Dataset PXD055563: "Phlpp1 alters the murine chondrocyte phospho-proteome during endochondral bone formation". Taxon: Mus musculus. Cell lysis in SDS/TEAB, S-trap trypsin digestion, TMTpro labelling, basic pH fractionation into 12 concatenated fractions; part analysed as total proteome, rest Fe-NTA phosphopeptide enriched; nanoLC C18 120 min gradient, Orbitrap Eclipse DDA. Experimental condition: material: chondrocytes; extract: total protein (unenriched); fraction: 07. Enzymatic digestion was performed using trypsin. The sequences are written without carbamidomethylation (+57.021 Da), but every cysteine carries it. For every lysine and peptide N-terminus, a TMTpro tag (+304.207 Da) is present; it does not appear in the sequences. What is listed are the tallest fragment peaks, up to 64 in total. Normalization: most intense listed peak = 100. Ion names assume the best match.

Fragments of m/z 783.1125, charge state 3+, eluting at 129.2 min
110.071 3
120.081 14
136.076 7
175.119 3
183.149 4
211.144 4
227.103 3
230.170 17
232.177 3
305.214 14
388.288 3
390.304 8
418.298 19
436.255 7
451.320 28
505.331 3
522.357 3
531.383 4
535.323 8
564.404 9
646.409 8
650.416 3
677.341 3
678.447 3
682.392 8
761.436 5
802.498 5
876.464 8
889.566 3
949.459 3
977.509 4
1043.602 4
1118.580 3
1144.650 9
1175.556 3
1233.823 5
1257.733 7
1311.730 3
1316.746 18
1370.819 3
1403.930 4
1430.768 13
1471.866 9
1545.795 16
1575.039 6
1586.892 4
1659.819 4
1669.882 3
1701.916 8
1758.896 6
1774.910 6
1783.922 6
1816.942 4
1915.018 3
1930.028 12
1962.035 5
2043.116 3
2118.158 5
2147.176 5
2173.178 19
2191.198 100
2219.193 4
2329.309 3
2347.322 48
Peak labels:
  451.320 y1
  564.404 y2
  678.447 y3
  1043.602 y6
  1144.650 y7
  1257.733 y8
  1370.819 y9
  1471.866 y10
  1586.892 y11
  1701.916 y12
  1816.942 y13
  1930.028 y14
  418.298 b1
  531.383 b2
  646.409 b3
  761.436 b4
  876.464 b5
  977.509 b6
  1669.882 b12
  1783.922 b13
  390.304 a1
  2347.322 precursor
  305.214 cleaved tag
Proposed peptide: ILDDDTIITTLENLK plus a sodium ion in place of a proton (+21.982 Da), site not determined
ID confidence: probable
Protein: Cytoplasmic dynein 1 heavy chain 1 (Dync1h1, Q9JHU4)
Taxon: Mus musculus
Precursor neutral mass: 2346.316 Da